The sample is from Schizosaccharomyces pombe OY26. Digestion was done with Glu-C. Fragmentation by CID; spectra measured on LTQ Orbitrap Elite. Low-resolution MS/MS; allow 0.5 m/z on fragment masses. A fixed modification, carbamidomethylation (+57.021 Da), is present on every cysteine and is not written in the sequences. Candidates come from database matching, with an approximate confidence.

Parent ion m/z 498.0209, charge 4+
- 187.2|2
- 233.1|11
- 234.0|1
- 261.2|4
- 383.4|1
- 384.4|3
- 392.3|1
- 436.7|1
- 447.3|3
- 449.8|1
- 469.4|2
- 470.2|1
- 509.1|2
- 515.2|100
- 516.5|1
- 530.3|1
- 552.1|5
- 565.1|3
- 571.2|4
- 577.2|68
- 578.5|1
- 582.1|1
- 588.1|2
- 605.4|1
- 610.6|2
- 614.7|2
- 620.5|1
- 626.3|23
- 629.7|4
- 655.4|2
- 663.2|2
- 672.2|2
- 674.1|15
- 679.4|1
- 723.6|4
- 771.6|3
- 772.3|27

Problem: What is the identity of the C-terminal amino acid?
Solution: Alanine, i.e. A.

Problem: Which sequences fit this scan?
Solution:
- LFGEPVGDSSKGKLQKVEA 0.99

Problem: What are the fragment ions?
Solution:
| m/z | ion |
|---|---|
| 233.1 | a2 |
| 261.2 | b2 |
| 447.3 | b4 |
| 515.2 | y15(3+) |
| 577.2 | y17(3+) |
| 626.3 | y18(3+) or b6-NH3 |
| 674.1 | y13(2+) |
| 723.6 | y14(2+) |
| 772.3 | y15(2+) or b15(2+) |